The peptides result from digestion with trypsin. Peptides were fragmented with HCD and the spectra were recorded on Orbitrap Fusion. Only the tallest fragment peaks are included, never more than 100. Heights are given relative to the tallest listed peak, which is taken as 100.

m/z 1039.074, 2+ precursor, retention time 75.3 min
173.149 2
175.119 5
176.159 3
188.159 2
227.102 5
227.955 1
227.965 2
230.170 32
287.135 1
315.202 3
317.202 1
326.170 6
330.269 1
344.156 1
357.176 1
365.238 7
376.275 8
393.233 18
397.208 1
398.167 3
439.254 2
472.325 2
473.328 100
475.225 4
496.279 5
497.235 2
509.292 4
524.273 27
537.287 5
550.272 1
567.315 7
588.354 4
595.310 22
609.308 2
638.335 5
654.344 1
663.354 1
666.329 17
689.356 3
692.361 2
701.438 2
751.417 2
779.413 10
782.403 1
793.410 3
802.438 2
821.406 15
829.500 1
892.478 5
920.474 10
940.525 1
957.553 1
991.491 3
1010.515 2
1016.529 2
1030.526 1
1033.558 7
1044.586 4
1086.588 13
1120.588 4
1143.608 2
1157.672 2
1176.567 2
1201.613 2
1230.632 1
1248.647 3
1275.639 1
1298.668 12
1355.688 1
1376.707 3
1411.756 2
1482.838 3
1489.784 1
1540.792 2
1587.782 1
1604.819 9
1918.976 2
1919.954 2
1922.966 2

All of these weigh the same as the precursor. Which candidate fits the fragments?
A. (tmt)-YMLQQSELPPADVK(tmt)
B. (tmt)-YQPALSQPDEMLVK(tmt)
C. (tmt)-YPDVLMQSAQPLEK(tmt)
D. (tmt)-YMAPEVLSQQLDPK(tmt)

(tmt)-YMAPEVLSQQLDPK(tmt) (D). Matches among the b and y ions: 3 for A, 3 for B, 2 for C and 21 for D.

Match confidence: secure, 99%
Peak assignments:
376.28 y1
473.33 y2
588.35 y3
701.44 y4
829.50 y5
957.55 y6
1044.59 y7
1157.67 y8
1482.84 y11
393.23 b1
524.27 b2
595.31 b3
692.36 b4
821.41 b5
920.47 b6
1033.56 b7
1120.59 b8
1248.65 b9
1376.71 b10
1489.78 b11
1604.82 b12
940.53 y6-NH3
1230.63 b9-H2O
1587.78 b12-NH3
365.24 a1
496.28 a2
567.32 a3
793.41 a5
892.48 a6
227.10 int PE
326.17 int PEV
344.16 int SQQ
357.18 int QLD
397.21 int APEV
439.25 int PEVL
654.34 int PEVLSQ
230.17 tag ion